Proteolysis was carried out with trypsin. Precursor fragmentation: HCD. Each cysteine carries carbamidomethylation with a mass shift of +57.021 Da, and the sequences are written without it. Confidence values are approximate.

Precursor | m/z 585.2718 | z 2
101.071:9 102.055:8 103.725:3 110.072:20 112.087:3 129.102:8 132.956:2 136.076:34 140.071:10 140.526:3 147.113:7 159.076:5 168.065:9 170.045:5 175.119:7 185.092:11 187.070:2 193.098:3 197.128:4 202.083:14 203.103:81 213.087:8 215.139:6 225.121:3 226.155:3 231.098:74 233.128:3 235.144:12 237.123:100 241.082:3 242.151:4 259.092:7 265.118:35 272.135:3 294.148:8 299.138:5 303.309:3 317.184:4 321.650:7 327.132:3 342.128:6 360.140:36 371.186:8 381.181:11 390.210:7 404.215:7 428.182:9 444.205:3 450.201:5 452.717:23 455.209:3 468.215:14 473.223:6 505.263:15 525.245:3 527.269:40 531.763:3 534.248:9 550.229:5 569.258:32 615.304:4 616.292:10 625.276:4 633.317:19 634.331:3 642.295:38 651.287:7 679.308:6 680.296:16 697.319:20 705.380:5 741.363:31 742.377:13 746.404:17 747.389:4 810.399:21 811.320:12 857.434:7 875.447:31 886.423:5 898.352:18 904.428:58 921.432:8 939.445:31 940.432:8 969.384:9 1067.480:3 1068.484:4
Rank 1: TEELQTSSM(ox)K
Chance of being right: 99%
Other candidates: none found
PTMs: oxidation on M9
Elemental formula: C46H80N12O21S
Precursor error: +0.8 ppm
Bond coverage: 9 of 9
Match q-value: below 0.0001
Precursor neutral mass: 1168.529 Da
Order taken from the database: none
Identified fragments: 203.103 [a2]; 231.098 [b2]; 360.140 [b3]; 569.258 [y5]; 939.445 [y8]; 875.447 [y8-CH4SO]; 810.399 [y7]; 697.319 [y6]; 633.317 [y6-CH4SO]; 746.404 [y7-CH4SO]; 680.296 [y6-NH3]; 505.263 [y5-CH4SO]; 468.215 [y4]; 381.181 [y3]; 101.071 [Q immonium]; 921.432 [y8-H2O]; 102.055 [E immonium]; 294.148 [y2]; 129.102 [y1-H2O]; 213.087 [b2-H2O]; 404.215 [y4-CH4SO]; 147.113 [y1]; 342.128 [b3-H2O]; 679.308 [y6-H2O]; 473.223 [b4]; 450.201 [y4-H2O]; 1068.484 [y9]; 317.184 [y3-CH4SO]; 455.209 [b4-H2O]